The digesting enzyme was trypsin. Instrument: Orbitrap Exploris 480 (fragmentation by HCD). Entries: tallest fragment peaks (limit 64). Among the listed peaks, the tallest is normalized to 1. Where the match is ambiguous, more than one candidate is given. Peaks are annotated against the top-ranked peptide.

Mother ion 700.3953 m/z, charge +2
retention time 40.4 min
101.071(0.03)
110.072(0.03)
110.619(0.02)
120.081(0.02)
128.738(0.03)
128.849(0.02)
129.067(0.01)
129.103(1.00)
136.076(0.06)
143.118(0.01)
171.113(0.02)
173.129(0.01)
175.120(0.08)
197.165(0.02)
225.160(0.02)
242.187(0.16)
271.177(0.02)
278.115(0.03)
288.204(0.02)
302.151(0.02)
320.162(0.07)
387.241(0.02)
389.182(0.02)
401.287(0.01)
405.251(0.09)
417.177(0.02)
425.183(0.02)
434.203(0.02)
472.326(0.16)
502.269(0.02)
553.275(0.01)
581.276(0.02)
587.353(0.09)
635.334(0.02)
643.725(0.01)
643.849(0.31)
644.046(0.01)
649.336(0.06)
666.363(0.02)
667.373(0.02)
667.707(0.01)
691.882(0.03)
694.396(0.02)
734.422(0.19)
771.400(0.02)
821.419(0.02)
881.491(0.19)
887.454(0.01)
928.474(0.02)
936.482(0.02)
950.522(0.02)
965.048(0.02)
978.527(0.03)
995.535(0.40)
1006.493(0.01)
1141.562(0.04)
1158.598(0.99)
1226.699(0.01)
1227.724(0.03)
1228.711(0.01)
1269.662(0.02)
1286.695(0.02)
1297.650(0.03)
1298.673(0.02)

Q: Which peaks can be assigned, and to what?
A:
m/z 1158.60: y9
m/z 995.54: y8
m/z 643.85: y10²⁺
m/z 734.42: y6
m/z 881.49: y7
m/z 242.19: b2
m/z 472.33: y4
m/z 405.25: b3
m/z 587.35: y5
m/z 175.12: y1
m/z 649.34: b5-NH3
m/z 136.08: imm(Y)
m/z 1141.56: y9-NH3
m/z 691.88: p-NH3²⁺
m/z 278.12: int YN
m/z 1286.70: y10
m/z 1269.66: y10-NH3
m/z 425.18: int YNF
m/z 635.33: y10-NH3²⁺
m/z 387.24: b3-H2O
m/z 225.16: b2-NH3
m/z 502.27: b4-NH3
m/z 271.18: y2-NH3
m/z 288.20: y2
m/z 120.08: imm(F)
m/z 666.36: b5
m/z 401.29: y3
m/z 553.28: int KYNF

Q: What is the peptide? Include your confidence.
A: IKYNFFDALLR
Probability correct: 99%

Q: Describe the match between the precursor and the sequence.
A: Theoretical m/z 700.3903; mass error +7.2 ppm.